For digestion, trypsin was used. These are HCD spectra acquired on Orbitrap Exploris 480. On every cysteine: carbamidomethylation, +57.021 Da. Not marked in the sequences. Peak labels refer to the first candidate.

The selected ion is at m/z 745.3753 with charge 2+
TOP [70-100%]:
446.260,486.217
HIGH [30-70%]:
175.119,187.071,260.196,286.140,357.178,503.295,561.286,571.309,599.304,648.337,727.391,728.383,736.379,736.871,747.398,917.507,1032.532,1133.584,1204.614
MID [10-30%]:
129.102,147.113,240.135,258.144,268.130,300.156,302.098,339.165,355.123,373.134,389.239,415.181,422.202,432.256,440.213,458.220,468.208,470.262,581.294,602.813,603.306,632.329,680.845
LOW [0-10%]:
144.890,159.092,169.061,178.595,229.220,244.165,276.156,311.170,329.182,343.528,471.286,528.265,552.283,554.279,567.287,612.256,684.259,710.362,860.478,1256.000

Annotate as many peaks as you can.
y1 = 175.119; y3 = 432.256; y5 = 648.337; y6 = 747.398; y7 = 860.478; y8 = 917.507; y9 = 1032.532; y10 = 1133.584; y10++ = 567.287; y11 = 1204.614; y11++ = 602.813; y13++ = 680.845; b2 = 187.071; b3 = 286.140; b4 = 357.178; b5 = 458.220; b2-H2O = 169.061; b3-H2O = 268.130; b4-H2O = 339.165; b5-H2O = 440.213; b7-H2O = 612.256; a3 = 258.144; a4 = 329.182; prec-H2O++ = 736.379; prec-NH3++ = 736.871

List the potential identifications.
1) EGVATDGIVTDKER (99%)